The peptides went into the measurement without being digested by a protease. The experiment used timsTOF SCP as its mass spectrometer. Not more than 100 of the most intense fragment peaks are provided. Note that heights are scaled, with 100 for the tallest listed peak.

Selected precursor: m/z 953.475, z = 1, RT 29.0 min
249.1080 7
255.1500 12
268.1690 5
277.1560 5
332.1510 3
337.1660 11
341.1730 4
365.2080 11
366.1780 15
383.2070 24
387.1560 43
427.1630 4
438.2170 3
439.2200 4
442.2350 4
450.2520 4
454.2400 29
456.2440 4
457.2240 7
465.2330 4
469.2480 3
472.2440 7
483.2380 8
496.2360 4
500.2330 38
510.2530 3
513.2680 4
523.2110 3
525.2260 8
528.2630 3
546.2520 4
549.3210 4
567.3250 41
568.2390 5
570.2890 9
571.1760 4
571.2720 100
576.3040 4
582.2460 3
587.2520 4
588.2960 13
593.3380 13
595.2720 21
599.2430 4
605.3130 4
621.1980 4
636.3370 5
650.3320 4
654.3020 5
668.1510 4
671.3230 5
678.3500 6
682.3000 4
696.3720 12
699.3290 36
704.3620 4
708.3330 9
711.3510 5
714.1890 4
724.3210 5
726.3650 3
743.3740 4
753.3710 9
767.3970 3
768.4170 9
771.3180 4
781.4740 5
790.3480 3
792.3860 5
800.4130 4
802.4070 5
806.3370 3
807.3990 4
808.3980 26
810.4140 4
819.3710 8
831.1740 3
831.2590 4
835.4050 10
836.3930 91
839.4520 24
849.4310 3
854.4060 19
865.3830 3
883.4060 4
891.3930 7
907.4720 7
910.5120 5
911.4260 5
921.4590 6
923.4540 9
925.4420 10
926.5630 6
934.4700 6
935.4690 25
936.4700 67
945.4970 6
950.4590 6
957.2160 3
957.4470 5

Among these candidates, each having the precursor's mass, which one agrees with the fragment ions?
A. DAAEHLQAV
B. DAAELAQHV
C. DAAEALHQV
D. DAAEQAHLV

B, peptide DAAELAQHV. How many b and y ions does each candidate match? 5 for A, 11 for B, 8 for C and 5 for D.

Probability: 99%
Fragment matches: 255.1500 = y2, 383.2070 = y3, 454.2400 = y4, 567.3250 = y5, 696.3720 = y6, 767.3970 = y7, 387.1560 = b4, 500.2330 = b5, 571.2720 = b6, 699.3290 = b7, 836.3930 = b8, 678.3500 = y6-H2O, 682.3000 = b7-NH3, 819.3710 = b8-NH3, 472.2440 = a5, 808.3980 = a8, 935.4690 = precursor-H2O, 337.1660 = internal-AQH, 442.2350 = internal-ELAQ, 450.2520 = internal-LAQH